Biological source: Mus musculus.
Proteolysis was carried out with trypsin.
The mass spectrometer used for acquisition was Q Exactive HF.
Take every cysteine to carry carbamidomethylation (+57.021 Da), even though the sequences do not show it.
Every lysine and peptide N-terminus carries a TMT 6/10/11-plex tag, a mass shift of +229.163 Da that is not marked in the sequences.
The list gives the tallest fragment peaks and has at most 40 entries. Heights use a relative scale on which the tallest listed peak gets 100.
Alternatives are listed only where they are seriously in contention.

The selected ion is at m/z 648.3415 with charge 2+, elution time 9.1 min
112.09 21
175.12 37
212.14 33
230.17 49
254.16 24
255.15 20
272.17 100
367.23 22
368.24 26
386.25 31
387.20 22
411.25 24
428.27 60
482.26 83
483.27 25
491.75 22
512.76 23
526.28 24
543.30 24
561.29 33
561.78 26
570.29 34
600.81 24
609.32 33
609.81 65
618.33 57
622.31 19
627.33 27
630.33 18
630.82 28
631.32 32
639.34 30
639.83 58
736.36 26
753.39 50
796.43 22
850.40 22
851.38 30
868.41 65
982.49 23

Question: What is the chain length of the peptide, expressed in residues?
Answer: Residues: 8.

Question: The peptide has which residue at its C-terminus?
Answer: R, arginine.

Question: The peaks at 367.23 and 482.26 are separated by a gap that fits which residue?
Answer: That is a gap of 115.03, so it matches aspartate (D) (residue mass 115.03).

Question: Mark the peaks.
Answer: 175.12 y1 +R; 272.17 y2 +P; 428.27 y3 +R; 543.30 y4 +D; 367.23 b1 +H; 482.26 b2 +D; 753.39 b4 +RD; 868.41 b5 +D; 512.76 b6(2+) +R; 561.29 b7(2+) +P; 254.16 y2-H2O; 255.15 y2-NH3; 411.25 y3-NH3; 526.28 y4-NH3; 736.36 b4-NH3; 850.40 b5-H2O; 851.38 b5-NH3; 639.34 parent-H2O(2+); 639.83 parent-NH3(2+); 112.09 Imm-R-NH3; 230.17 cleaved tag

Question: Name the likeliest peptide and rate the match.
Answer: {"HDRDDRPR": "99%"}

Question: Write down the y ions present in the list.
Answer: y1, y2, y3 and y4.

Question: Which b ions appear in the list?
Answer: b1, b2, b4, b5, b6 and b7.

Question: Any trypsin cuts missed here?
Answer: 1, located after R3.